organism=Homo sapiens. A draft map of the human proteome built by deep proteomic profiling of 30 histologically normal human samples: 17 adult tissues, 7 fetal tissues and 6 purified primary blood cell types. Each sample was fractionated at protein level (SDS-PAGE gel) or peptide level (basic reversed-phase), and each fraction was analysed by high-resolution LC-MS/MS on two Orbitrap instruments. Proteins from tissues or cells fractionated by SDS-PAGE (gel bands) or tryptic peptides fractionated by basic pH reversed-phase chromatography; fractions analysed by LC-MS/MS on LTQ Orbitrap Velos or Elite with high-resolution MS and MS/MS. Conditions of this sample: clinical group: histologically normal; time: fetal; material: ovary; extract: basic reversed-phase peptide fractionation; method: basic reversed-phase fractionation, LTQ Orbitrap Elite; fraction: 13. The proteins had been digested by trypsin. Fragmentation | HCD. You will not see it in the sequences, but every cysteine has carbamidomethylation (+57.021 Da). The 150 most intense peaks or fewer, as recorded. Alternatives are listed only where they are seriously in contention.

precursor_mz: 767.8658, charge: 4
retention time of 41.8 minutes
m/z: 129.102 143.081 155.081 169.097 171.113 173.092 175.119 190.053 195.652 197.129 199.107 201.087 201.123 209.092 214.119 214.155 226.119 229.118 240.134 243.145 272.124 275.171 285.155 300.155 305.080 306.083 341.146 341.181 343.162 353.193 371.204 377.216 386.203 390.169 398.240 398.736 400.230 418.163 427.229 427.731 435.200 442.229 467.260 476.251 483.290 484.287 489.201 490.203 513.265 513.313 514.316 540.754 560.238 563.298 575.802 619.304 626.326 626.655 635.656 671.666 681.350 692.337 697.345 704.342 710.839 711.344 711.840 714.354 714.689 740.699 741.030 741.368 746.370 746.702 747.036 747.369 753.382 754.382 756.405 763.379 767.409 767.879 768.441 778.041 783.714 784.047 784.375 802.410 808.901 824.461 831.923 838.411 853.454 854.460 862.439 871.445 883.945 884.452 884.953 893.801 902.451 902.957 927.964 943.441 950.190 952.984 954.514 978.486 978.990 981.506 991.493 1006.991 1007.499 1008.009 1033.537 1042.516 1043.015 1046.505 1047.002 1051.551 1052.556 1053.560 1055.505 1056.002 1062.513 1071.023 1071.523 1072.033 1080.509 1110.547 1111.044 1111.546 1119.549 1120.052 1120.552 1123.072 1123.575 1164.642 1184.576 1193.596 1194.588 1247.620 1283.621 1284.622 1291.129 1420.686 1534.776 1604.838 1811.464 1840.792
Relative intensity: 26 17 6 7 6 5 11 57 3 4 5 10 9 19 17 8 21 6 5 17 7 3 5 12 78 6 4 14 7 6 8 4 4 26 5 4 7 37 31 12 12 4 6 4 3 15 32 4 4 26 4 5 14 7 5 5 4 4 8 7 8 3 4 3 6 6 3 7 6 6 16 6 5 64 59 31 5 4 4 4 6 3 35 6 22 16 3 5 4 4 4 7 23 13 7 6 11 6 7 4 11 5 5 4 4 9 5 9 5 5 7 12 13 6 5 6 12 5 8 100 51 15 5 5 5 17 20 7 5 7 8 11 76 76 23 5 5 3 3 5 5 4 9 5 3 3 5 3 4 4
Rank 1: [Acetyl]-M[Oxidation]DLAAAAEPGAGSQHLEVRDEVAEKCQK
ID confidence: firm, 99%
Chemical formula: C126H206N38O47S2 | Cleavages seen: 19 of 27 | Protein match: DNA replication licensing factor MCM6 (MCM6, Q14566) | Species: Homo sapiens | Residues whose order the peaks leave open: A6-E8, S13-H15, L16-E17, V18-D20, Q27-K28
Annotated peaks:
m/z 275.171: y2
m/z 435.200: y3
m/z 563.298: y4
m/z 692.337: y5
m/z 763.379: y6
m/z 862.439: y7
m/z 991.493: y8
m/z 681.350: y11^2+
m/z 802.410: y13^2+
m/z 978.486: y16^2+
m/z 1006.991: y17^2+
m/z 671.666: y17^3+
m/z 1042.516: y18^2+
m/z 1071.023: y19^2+
m/z 714.354: y19^3+
m/z 1119.549: y20^2+
m/z 746.702: y20^3+
m/z 190.053: b1
m/z 305.080: b2
m/z 418.163: b3
m/z 489.201: b4
m/z 560.238: b5
m/z 129.102: y1-H2O
m/z 1062.513: y19-NH3^2+
m/z 1110.547: y20-H2O^2+
m/z 390.169: a3
m/z 143.081: int AA
m/z 155.081: int PG
m/z 171.113: int VA
m/z 173.092: int AE-CO
m/z 201.087: int AE
m/z 201.123: int DL-CO
m/z 214.119: int AAA
m/z 226.119: int PGA
m/z 229.118: int DL
m/z 272.124: int AAE
m/z 285.155: int AAAA
m/z 300.155: int DLA
m/z 343.162: int AAAE
m/z 306.083: b2 isotope
m/z 490.203: b4 isotope
m/z 714.689: y19^3+ isotope
m/z 747.036: y20^3+ isotope
m/z 747.369: y20^3+ 2nd isotope
m/z 978.990: y16^2+ isotope
m/z 1007.499: y17^2+ isotope
m/z 1008.009: y17^2+ 2nd isotope
m/z 1043.015: y18^2+ isotope
m/z 1071.523: y19^2+ isotope
m/z 1072.033: y19^2+ 2nd isotope
m/z 1111.044: y20-H2O^2+ isotope
m/z 1111.546: y20-H2O^2+ 2nd isotope
m/z 1120.052: y20^2+ isotope
m/z 1120.552: y20^2+ 2nd isotope
Likely co-fragmented peptide: NKQLPTAAPDKTEVTGDHIPTPQDLPQR [z=4] - y1 175.119, b2 243.145, b3 371.204, y3 400.230, b4 484.287, y4 513.313, y6 756.405, b8 824.461, y7 853.454, y9 1051.551, b11 1164.642